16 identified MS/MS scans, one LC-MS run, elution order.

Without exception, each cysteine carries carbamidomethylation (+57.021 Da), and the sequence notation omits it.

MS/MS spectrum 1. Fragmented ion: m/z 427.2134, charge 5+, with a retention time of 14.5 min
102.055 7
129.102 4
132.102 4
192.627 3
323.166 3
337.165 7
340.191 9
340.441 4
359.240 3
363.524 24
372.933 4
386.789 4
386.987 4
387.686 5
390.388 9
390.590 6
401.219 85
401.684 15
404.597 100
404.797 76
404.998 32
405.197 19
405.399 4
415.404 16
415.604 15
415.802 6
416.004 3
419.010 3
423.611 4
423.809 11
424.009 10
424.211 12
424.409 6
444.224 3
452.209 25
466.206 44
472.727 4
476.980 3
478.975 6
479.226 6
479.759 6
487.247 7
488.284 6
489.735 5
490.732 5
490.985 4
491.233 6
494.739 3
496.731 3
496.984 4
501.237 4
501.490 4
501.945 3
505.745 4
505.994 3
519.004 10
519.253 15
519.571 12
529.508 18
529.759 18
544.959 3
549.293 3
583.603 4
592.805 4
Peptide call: RARCEEESRGREGAERAL (fairly high, 90%)
Error: +0.2 ppm
Bonds covered: 8 of 17
Neutral mass: 2131.031 Da
Order taken from the database: R1-R3, C4-E5, S8-R9, G10-A14, R16-A17
Peak assignments: y1+ = 132.102, y3+ = 359.240, y4+ = 488.284, y9++ = 479.759, y11+++ = 401.219, y13+++ = 487.247, y15+++ = 583.603, b3++ = 192.627, b5++ = 337.165, b6++ = 401.684, b7++ = 466.206, y10-NH3++ = 549.293, y11-NH3++ = 592.805, precursor-H2O^5 = 423.611, precursor-NH3^5 = 423.809, E immonium = 102.055, precursor-NH3^5 isotope = 424.009, precursor-NH3^5 2nd isotope = 424.211, precursor-NH3^5 3rd isotope = 424.409

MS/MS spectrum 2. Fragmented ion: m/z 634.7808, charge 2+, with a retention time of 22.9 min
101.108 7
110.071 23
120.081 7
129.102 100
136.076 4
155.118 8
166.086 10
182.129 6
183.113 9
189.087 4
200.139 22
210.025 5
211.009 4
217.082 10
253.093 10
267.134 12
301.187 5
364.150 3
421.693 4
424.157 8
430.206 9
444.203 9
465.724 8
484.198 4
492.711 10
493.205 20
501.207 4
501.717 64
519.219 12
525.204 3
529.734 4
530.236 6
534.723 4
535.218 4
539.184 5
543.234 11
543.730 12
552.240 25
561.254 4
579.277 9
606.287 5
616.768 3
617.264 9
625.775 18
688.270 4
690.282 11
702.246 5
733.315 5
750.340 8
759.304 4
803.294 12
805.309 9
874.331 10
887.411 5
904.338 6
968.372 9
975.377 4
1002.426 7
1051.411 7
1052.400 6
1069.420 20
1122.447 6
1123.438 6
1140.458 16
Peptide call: KATYDGNHDTF (high, 99%)
Error: +0.1 ppm
Bonds covered: 9 of 10
Neutral mass: 1267.547 Da
Order taken from the database: G6-N7
Peak assignments: y1+ = 166.086, y2+ = 267.134, y4+ = 519.219, y6+ = 690.282, y7+ = 805.309, y8+ = 968.372, y9+ = 1069.420, y9++ = 535.218, y10+ = 1140.458, b2+ = 200.139, b3+ = 301.187, b5+ = 579.277, b7+ = 750.340, b8++ = 444.203, b9+ = 1002.426, b9++ = 501.717, b10++ = 552.240, y3-H2O+ = 364.150, y4-H2O+ = 501.207, y9-H2O+ = 1051.411, y9-NH3+ = 1052.400, y10-H2O+ = 1122.447, y10-NH3+ = 1123.438, b2-H2O+ = 182.129, b2-NH3+ = 183.113, b7-NH3+ = 733.315, b9-H2O++ = 492.711, b9-NH3++ = 493.205, b10-H2O++ = 543.234, b10-NH3++ = 543.730, a1+ = 101.108, precursor-H2O++ = 625.775, internal DT-CO = 189.087, internal DT = 217.082, internal HD = 253.093, internal DGNH = 424.157, H immonium = 110.071, F immonium = 120.081, Y immonium = 136.076

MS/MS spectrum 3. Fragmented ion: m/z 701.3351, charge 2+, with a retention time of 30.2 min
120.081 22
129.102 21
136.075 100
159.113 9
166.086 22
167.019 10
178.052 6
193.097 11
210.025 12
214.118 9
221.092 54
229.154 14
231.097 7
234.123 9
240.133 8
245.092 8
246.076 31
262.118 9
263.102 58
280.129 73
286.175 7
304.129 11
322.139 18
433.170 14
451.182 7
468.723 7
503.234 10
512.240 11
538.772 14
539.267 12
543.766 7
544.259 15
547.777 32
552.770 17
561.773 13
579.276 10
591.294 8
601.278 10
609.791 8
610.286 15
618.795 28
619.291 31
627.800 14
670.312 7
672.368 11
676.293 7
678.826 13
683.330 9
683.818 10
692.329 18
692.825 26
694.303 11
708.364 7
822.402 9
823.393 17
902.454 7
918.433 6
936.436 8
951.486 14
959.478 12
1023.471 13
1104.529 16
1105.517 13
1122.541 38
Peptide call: YGTEKDKNSVNF (high, 99%)
Error: -1.1 ppm
Bonds covered: 10 of 11
Neutral mass: 1400.656 Da
Order taken from the database: Y1-G2
Peak assignments: y1+ = 166.086, y2+ = 280.129, y6+ = 708.364, y7+ = 823.393, y8+ = 951.486, y10++ = 591.294, b2+ = 221.092, b3+ = 322.139, b4+ = 451.182, b5+ = 579.276, b6+ = 694.303, b7+ = 822.402, b8+ = 936.436, b8++ = 468.723, b9+ = 1023.471, b9++ = 512.240, b10+ = 1122.541, b10++ = 561.773, b11++ = 618.795, y2-H2O+ = 262.118, y2-NH3+ = 263.102, b3-H2O+ = 304.129, b4-H2O+ = 433.170, b6-H2O+ = 676.293, b8-H2O+ = 918.433, b9-H2O++ = 503.234, b10-H2O+ = 1104.529, b10-NH3+ = 1105.517, b10-H2O++ = 552.770, b11-H2O++ = 609.791, b11-NH3++ = 610.286, a2+ = 193.097, precursor-H2O++ = 692.329, precursor-NH3++ = 692.825, internal VN = 214.118, internal TE = 231.097, F immonium = 120.081, Y immonium = 136.075

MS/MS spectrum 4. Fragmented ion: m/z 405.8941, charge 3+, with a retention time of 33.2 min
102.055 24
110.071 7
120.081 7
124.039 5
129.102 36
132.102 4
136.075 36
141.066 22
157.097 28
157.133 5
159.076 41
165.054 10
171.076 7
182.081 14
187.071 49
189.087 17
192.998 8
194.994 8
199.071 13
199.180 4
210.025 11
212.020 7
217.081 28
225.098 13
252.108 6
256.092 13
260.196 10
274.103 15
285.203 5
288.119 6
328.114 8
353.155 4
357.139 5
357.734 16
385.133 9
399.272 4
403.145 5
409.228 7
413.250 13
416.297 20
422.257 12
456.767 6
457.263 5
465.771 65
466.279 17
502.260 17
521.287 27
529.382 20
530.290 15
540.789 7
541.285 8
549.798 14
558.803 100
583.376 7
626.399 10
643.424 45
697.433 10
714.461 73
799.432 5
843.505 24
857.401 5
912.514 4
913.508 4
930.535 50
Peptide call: VGESEANIRKL (high, 99%)
Error: -1.2 ppm
Bonds covered: 10 of 10
Neutral mass: 1214.660 Da
Order taken from the database: none
Peak assignments: y1+ = 132.102, y2+ = 260.196, y3+ = 416.297, y4+ = 529.382, y5+ = 643.424, y6+ = 714.461, y6++ = 357.734, y7+ = 843.505, y7++ = 422.257, y8+ = 930.535, y8++ = 465.771, y9++ = 530.290, y10++ = 558.803, b2+ = 157.097, y3-NH3+ = 399.272, y5-NH3+ = 626.399, y6-NH3+ = 697.433, y7-H2O++ = 413.250, y8-NH3+ = 913.508, y8-H2O++ = 456.767, y9-H2O++ = 521.287, y10-H2O++ = 549.798, a2+ = 129.102, internal GE-CO = 159.076, internal GE = 187.071, internal ES-CO = 189.087, internal ES-H2O = 199.071, internal ES = 217.081, internal GES-H2O = 256.092, internal GES = 274.103, internal RK = 285.203, internal SEA = 288.119, internal GESE = 403.145, E immonium = 102.055

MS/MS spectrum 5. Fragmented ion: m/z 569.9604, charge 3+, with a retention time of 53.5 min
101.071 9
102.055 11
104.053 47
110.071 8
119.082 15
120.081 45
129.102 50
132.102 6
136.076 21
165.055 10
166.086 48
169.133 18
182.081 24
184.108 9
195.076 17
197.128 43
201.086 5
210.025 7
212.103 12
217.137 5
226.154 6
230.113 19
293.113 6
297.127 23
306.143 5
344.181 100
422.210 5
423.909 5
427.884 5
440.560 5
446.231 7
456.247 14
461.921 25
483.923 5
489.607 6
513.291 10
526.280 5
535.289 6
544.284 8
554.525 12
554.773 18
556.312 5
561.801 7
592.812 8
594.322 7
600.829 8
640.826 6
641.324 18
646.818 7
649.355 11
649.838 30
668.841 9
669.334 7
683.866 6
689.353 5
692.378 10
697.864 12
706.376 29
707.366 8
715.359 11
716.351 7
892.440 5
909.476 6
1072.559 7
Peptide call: NPKANREKMTQIMF (fairly high, 90%)
Error: -0.2 ppm
Bonds covered: 4 of 13
Neutral mass: 1706.859 Da
Order taken from the database: N1-P2, K3-Q11
Peak assignments: y1+ = 166.086, y2+ = 297.127, b2+ = 212.103, b11++ = 649.838, b12++ = 706.376, b2-NH3+ = 195.076, b9-H2O++ = 526.280, b11-H2O++ = 640.826, b11-NH3++ = 641.324, b12-NH3++ = 697.864, a2+ = 184.108, Q immonium = 101.071, E immonium = 102.055, M immonium = 104.053, F immonium = 120.081

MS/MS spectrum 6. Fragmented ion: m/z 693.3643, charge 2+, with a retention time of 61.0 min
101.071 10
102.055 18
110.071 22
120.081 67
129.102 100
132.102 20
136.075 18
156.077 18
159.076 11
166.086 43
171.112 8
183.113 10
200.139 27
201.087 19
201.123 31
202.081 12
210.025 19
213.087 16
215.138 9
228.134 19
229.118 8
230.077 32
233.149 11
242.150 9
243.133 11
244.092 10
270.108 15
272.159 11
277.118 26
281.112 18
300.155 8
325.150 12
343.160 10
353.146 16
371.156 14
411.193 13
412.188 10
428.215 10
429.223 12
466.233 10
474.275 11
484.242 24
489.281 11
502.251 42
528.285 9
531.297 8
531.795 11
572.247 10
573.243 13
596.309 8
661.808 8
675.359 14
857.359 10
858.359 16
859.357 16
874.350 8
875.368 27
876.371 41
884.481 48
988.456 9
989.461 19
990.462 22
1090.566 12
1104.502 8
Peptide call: AKLLQDSGAPDGTL (fairly high, 90%)
Error: -4.2 ppm
Bonds covered: 4 of 13
Neutral mass: 1384.714 Da
Order taken from the database: A1-K2, L3-A9, P10-G12
Peak assignments: y1+ = 132.102, y2+ = 233.149, y5+ = 502.251, b2+ = 200.139, b9+ = 884.481, y2-H2O+ = 215.138, y3-H2O+ = 272.159, y5-H2O+ = 484.242, b2-NH3+ = 183.113, Q immonium = 101.071

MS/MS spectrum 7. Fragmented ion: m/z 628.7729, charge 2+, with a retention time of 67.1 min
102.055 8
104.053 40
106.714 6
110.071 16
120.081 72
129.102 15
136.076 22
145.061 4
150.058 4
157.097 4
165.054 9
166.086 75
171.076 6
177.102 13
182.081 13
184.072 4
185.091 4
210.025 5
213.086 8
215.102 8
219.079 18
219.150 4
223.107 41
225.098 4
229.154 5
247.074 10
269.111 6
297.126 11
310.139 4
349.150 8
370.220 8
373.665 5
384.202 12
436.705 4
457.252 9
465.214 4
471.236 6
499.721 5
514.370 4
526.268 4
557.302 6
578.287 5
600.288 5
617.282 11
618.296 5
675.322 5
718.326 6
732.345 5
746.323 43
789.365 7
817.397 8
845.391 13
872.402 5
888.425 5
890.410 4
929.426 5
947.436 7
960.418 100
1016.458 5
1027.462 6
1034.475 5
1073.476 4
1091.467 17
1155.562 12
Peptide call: RNVSCEVDMF (high, 99%)
Error: -1.0 ppm
Bonds covered: 7 of 9
Neutral mass: 1255.531 Da
Order taken from the database: R1-V3
Peak assignments: y1+ = 166.086, y2+ = 297.126, b3+ = 370.220, b4+ = 457.252, b5+ = 617.282, b6+ = 746.323, b6++ = 373.665, b7+ = 845.391, b8+ = 960.418, b9+ = 1091.467, a6+ = 718.326, a7+ = 817.397, internal VD = 215.102, internal DM-CO = 219.079, internal DM = 247.074, E immonium = 102.055, M immonium = 104.053, F immonium = 120.081
Apparently also in the isolation window: VFHSFGGGTGSGF, 2+, precursor 628.79. Ions: y2+ = 223.107, y3+ = 310.139, b3+ = 384.202, b4+ = 471.236, b6+ = 675.322, b7+ = 732.345, b8+ = 789.365, b9+ = 890.410, b10+ = 947.436

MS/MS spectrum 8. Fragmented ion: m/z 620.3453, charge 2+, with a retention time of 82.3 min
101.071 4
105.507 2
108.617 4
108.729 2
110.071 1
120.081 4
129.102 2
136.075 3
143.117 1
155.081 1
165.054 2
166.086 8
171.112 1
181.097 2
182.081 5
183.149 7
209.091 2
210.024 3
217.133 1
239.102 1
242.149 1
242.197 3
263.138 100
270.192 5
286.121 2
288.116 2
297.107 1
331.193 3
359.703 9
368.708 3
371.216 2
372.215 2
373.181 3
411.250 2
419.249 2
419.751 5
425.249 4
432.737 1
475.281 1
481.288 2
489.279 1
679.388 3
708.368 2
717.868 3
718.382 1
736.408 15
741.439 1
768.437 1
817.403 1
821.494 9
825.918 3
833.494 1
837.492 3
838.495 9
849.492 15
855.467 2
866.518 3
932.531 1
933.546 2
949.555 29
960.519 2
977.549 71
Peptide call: RLPGGPTGLQPF (high, 99%)
Error: -0.9 ppm
Bonds covered: 7 of 11
Neutral mass: 1238.676 Da
Order taken from the database: R1-L2, P3-G5, P6-T7
Peak assignments: y1+ = 166.086, y2+ = 263.138, b2+ = 270.192, b5+ = 481.288, b7+ = 679.388, b8+ = 736.408, b8++ = 368.708, b9+ = 849.492, b9++ = 425.249, b10+ = 977.549, b10++ = 489.279, b7-H2O++ = 331.193, b8-H2O++ = 359.703, b10-NH3+ = 960.519, a2+ = 242.197, a9+ = 821.494, a10+ = 949.555, internal GL-CO = 143.117, internal PG = 155.081, internal GL = 171.112, internal LQ = 242.149, Q immonium = 101.071, F immonium = 120.081

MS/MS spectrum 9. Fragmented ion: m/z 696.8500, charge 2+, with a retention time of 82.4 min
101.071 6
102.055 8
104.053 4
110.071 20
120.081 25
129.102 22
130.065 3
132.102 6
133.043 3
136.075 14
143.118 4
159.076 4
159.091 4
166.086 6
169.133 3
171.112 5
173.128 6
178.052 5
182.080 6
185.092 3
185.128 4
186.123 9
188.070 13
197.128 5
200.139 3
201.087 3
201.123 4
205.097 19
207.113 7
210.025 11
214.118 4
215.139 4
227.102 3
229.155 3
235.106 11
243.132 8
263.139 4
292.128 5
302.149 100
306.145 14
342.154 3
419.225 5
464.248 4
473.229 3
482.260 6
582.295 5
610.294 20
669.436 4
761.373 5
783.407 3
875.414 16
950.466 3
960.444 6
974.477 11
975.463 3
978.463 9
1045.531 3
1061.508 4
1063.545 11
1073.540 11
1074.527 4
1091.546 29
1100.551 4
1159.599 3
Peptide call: SASQVHPPSSLPW (high, 99%)
Error: +1.5 ppm
Bonds covered: 5 of 12
Neutral mass: 1391.685 Da
Order taken from the database: S1-A2, S3-H6, P7-S10
Peak assignments: y1+ = 205.097, y2+ = 302.149, y7+ = 783.407, b2+ = 159.076, b6+ = 610.294, b10+ = 978.463, b11+ = 1091.546, b10-H2O+ = 960.444, b11-H2O+ = 1073.540, b11-NH3+ = 1074.527, a6+ = 582.295, a10+ = 950.466, a11+ = 1063.545, internal SL-CO = 173.128, internal PS = 185.092, internal SL = 201.123, internal PPSSL = 482.260, Q immonium = 101.071, H immonium = 110.071, W immonium = 159.091

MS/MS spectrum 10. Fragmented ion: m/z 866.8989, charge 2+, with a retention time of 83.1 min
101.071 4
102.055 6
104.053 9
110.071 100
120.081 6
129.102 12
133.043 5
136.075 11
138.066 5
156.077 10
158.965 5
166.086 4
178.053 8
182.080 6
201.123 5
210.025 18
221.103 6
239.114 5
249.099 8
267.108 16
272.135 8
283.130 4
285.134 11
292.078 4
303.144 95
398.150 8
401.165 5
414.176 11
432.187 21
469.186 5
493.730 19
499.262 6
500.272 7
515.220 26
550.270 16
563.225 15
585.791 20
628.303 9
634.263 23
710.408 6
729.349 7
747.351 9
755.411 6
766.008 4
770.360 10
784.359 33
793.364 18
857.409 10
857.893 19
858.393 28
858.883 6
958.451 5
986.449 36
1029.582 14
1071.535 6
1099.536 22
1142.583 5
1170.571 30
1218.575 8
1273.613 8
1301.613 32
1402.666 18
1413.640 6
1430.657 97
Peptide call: RDQDLTQEIAMEHF (high, 99%)
Error: -3.1 ppm
Bonds covered: 11 of 13
Neutral mass: 1731.783 Da
Order taken from the database: R1-D2, Q3-D4
Peak assignments: y1+ = 166.086, y2+ = 303.144, y3+ = 432.187, y4+ = 563.225, y5+ = 634.263, y6+ = 747.351, y10+ = 1218.575, b2+ = 272.135, b4+ = 515.220, b5+ = 628.303, b6+ = 729.349, b7+ = 857.409, b8+ = 986.449, b8++ = 493.730, b9+ = 1099.536, b9++ = 550.270, b10+ = 1170.571, b10++ = 585.791, b11+ = 1301.613, b12+ = 1430.657, b13++ = 784.359, y2-H2O+ = 285.134, y3-H2O+ = 414.176, b12-NH3+ = 1413.640, a8+ = 958.451, a9+ = 1071.535, a10+ = 1142.583, a11+ = 1273.613, a12+ = 1402.666, precursor-H2O++ = 857.893, precursor-NH3++ = 858.393, internal EH-CO = 239.114, internal EH-H2O = 249.099, internal EH = 267.108, internal MEH = 398.150, internal AMEH = 469.186, Q immonium = 101.071, E immonium = 102.055, M immonium = 104.053, H immonium = 110.071, F immonium = 120.081

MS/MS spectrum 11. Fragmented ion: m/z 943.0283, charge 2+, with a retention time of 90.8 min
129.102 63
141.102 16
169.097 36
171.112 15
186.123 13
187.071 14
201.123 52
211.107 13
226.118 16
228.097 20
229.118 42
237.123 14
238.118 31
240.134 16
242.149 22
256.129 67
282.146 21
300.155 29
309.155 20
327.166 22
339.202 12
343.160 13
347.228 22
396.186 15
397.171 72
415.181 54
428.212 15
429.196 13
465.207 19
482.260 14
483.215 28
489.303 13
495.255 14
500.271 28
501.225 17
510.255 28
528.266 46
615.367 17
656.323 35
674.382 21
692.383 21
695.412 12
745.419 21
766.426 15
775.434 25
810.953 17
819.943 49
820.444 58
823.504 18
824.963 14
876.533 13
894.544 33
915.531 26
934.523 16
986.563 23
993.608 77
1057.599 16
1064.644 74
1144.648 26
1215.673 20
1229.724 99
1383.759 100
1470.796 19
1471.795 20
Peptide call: EVADLQPQLKIDKAVAF (fairly high, 90%)
Error: +3.4 ppm
Bonds covered: 7 of 16
Neutral mass: 1884.042 Da
Order taken from the database: E1-V2, P7-A14, A16-F17
Peak assignments: y2+ = 237.123, y11+ = 1229.724, y11++ = 615.367, b2+ = 229.118, b3+ = 300.155, b4+ = 415.181, b5+ = 528.266, b6+ = 656.323, b14++ = 775.434, b15++ = 824.963, y7-H2O+ = 745.419, b2-H2O+ = 211.107, b3-H2O+ = 282.146, b4-H2O+ = 397.171, b5-H2O+ = 510.255, b14-H2O++ = 766.426, a2+ = 201.123, a5+ = 500.271, internal AVA = 242.149, internal LQP = 339.202, internal ADLQ = 428.212, internal PQLKID = 695.412

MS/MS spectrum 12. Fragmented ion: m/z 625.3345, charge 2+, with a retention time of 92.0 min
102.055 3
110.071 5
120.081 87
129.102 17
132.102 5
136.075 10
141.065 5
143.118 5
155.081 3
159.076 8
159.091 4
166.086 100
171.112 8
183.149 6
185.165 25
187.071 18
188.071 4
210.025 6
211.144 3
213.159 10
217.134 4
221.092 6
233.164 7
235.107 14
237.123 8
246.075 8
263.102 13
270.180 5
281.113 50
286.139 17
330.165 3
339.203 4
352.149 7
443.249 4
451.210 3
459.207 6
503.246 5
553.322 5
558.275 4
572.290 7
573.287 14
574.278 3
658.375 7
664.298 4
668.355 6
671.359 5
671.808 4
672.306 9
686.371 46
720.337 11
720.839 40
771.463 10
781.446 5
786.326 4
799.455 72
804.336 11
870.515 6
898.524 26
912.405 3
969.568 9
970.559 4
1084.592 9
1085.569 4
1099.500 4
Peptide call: KVETDIIVADF (high, 99%)
Error: -4.6 ppm
Bonds covered: 6 of 10
Neutral mass: 1248.654 Da
Order taken from the database: K1-D5
Peak assignments: y1+ = 166.086, y2+ = 281.113, y3+ = 352.149, b5+ = 573.287, b6+ = 686.371, b7+ = 799.455, b8+ = 898.524, b9+ = 969.568, b10+ = 1084.592, y2-H2O+ = 263.102, b2-NH3+ = 211.144, b3-H2O+ = 339.203, b6-H2O+ = 668.355, b7-H2O+ = 781.446, a6+ = 658.375, a7+ = 771.463, internal VA-CO = 143.118, internal AD-CO = 159.076, internal VA = 171.112, internal IV-CO = 185.165, internal AD = 187.071, internal IV = 213.159, internal VAD = 286.139, internal VET = 330.165, internal TDII = 443.249, internal ETDI = 459.207, E immonium = 102.055, F immonium = 120.081

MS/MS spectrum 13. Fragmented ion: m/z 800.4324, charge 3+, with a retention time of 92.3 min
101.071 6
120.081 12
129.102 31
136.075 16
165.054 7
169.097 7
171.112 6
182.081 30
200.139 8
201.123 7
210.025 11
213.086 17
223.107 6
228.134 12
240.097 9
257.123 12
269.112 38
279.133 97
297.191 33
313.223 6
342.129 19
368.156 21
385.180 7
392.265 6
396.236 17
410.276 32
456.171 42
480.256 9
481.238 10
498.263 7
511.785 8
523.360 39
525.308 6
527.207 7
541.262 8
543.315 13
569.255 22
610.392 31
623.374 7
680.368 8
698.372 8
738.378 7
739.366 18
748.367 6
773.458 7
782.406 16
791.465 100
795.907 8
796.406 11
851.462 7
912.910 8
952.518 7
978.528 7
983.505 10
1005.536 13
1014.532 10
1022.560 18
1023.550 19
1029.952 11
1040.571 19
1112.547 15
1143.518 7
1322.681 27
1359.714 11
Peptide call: QQQLKELTAPDENIPAKILSY (fairly high, 90%)
Error: +0.4 ppm
Bonds covered: 9 of 20
Neutral mass: 2398.275 Da
Order taken from the database: K5-A9, P10-N13, P15-A16, K17-L19
Peak assignments: y1+ = 182.081, y2+ = 269.112, y5+ = 623.374, y7+ = 791.465, y7++ = 396.236, y12+ = 1359.714, b2+ = 257.123, b3+ = 385.180, b4+ = 498.263, b9+ = 1040.571, b13++ = 748.367, y7-H2O+ = 773.458, b2-NH3+ = 240.097, b3-NH3+ = 368.156, b4-H2O+ = 480.256, b4-NH3+ = 481.238, b6-NH3+ = 738.378, b7-NH3+ = 851.462, b9-H2O+ = 1022.560, b9-NH3+ = 1023.550, b9-H2O++ = 511.785, b13-H2O++ = 739.366, b14-H2O++ = 795.907, b14-NH3++ = 796.406, a1+ = 101.071, internal AP = 169.097, internal AK = 200.139, internal LS = 201.123, internal PD = 213.086, internal NI = 228.134, internal PAK = 297.191, internal AKI = 313.223, internal PDE = 342.129, internal IPAK = 410.276, internal PDEN = 456.171, internal PAKIL = 523.360, internal PDENI = 569.255, internal PAKILS = 610.392, Y immonium = 136.075

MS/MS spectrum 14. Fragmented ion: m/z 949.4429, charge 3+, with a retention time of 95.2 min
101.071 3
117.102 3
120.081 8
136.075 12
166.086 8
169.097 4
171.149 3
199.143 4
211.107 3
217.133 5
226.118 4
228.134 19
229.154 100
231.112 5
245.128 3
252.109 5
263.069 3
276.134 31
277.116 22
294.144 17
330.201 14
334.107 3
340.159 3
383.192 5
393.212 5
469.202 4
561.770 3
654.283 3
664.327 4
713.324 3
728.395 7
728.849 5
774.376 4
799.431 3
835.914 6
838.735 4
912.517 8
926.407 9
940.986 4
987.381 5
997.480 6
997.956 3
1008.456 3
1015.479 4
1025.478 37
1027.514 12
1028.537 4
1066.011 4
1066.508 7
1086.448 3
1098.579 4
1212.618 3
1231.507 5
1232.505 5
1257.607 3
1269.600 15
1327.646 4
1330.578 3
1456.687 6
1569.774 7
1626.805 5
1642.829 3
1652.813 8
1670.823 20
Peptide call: NHPGFAGSTGVPFPQNEANAM[Oxidation]DVVVQF (fairly high, 90%)
Error: -2.1 ppm
Bonds covered: 8 of 26
Neutral mass: 2845.307 Da
Order taken from the database: N1-H2, P3-G10, P14-V24
Peak assignments: y1+ = 166.086, y2+ = 294.144, y3+ = 393.212, b2+ = 252.109, b10+ = 926.407, b11+ = 1025.478, b12++ = 561.770, b13+ = 1269.600, y2-H2O+ = 276.134, y2-NH3+ = 277.116, b11-NH3+ = 1008.456, a11+ = 997.480, internal AM[Oxidation]D = 334.107, internal PQN = 340.159, internal PQNE = 469.202, internal PQNEAN = 654.283, internal PFPQNE = 713.324, Q immonium = 101.071, F immonium = 120.081

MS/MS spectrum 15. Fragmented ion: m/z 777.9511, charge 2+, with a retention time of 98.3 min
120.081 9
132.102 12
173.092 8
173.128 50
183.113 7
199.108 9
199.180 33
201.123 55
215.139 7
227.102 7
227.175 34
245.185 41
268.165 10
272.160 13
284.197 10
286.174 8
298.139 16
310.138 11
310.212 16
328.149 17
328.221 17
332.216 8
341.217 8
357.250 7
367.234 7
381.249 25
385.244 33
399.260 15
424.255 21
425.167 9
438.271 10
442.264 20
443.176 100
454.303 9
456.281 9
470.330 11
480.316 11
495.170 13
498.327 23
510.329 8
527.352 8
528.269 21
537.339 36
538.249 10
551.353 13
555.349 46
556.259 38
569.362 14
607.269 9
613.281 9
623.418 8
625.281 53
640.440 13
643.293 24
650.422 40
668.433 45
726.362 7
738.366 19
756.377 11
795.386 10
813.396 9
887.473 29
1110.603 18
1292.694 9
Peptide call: ILTAVGLPTEDISLL (high, 99%)
Error: -2.6 ppm
Bonds covered: 10 of 14
Neutral mass: 1553.888 Da
Order taken from the database: P8-D11
Peak assignments: y1+ = 132.102, y2+ = 245.185, y3+ = 332.216, y8+ = 887.473, b2+ = 227.175, b3+ = 328.221, b4+ = 399.260, b5+ = 498.327, b6+ = 555.349, b7+ = 668.433, b11+ = 1110.603, b3-H2O+ = 310.212, b4-H2O+ = 381.249, b5-H2O+ = 480.316, b6-H2O+ = 537.339, b7-H2O+ = 650.422, a2+ = 199.180, a5+ = 470.330, a6+ = 527.352, a7+ = 640.440, internal GLP = 268.165, internal TAV = 272.160, internal LTA = 286.174, internal PTE-H2O = 310.138, internal PTE = 328.149, internal AVGL = 341.217, internal VGLP = 367.234, internal LTAV = 385.244, internal PTED = 443.176, internal PTEDI = 556.259, internal PTEDIS = 643.293

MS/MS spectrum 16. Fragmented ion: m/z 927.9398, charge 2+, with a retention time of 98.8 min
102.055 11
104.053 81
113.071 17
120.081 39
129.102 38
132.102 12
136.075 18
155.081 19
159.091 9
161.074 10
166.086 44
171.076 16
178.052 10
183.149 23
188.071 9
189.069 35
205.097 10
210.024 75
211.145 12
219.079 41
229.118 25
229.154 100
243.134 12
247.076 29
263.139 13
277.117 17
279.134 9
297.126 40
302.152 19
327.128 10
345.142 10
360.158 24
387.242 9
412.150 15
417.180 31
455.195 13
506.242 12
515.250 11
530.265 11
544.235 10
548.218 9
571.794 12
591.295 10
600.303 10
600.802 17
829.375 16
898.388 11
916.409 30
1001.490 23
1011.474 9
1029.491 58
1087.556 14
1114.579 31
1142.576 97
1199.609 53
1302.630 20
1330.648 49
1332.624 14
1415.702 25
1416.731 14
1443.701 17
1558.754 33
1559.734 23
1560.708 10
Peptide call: [Acetyl]-SNTQAERSIIGMIDMF (high, 99%)
Error: -0.1 ppm
Bonds covered: 11 of 15
Neutral mass: 1853.865 Da
Order taken from the database: S1-T3, Q4-A5, E6-R7
Peak assignments: y1+ = 166.086, y2+ = 297.126, y3+ = 412.150, b3+ = 345.142, b5+ = 544.235, b7+ = 829.375, b8+ = 916.409, b9+ = 1029.491, b9++ = 515.250, b10+ = 1142.576, b10++ = 571.794, b11+ = 1199.609, b11++ = 600.303, b12+ = 1330.648, b13+ = 1443.701, b14+ = 1558.754, b3-H2O+ = 327.128, b4-H2O+ = 455.195, b8-H2O+ = 898.388, b9-H2O+ = 1011.474, b9-H2O++ = 506.242, b11-H2O++ = 591.295, a1+ = 102.055, a10+ = 1114.579, internal GM-CO = 161.074, internal GM = 189.069, internal DM-CO = 219.079, internal ID = 229.118, internal DM = 247.076, internal IGM = 302.152, internal MID = 360.158, internal GMID = 417.180, M immonium = 104.053, F immonium = 120.081

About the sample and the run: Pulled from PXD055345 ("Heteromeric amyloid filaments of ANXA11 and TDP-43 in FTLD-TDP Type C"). Origin (species): Homo sapiens. The protease here was chymotrypsin. Spectra were acquired by HCD fragmentation; the instrument was Q Exactive Plus.